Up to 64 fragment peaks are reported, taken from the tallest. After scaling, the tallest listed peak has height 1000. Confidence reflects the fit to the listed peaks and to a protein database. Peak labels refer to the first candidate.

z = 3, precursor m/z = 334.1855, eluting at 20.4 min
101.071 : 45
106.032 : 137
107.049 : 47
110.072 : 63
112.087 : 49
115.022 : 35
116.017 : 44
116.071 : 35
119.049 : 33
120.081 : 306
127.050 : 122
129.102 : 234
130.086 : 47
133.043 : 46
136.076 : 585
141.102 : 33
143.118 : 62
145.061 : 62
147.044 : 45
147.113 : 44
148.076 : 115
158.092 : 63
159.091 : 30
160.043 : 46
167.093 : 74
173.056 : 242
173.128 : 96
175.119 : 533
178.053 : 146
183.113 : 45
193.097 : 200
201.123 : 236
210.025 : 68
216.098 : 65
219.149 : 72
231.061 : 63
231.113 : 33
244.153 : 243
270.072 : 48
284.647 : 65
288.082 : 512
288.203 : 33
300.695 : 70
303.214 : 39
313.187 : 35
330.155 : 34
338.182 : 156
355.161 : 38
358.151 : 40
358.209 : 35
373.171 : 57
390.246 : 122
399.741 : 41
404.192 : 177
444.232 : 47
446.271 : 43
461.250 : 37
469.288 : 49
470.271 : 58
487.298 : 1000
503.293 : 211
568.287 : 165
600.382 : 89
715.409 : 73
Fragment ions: 112.087 is imm(R-NH3), 143.118 is a2, 158.092 is y1-NH3, 175.119 is y1, 244.153 is y4^2+, 288.082 is internal-GDD, 300.695 is y5^2+, 303.214 is y2, 313.187 is internal-PSK, 358.209 is y6^2+, 390.246 is y3, 444.232 is y8^2+, 469.288 is y4-H2O, 470.271 is y4-NH3, 487.298 is y4, 600.382 is y5, 715.409 is y6
What it could be: {"IGDDLPSKR": "almost certain"}
Formula: C42H73N13O15
Error: -0.2 ppm
Observed mass: 999.535 Da

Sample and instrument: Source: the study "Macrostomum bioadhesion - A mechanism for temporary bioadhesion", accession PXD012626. Species: Macrostomum lignano. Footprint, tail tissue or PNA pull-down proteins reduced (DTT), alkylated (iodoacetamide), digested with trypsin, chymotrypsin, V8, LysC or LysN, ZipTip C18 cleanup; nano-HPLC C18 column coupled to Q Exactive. Sample details: strain: DV1; material: adhesive footprints. Digestion of the proteins employed trypsin. Acquisition details: instrument Q Exactive, fragmentation HCD.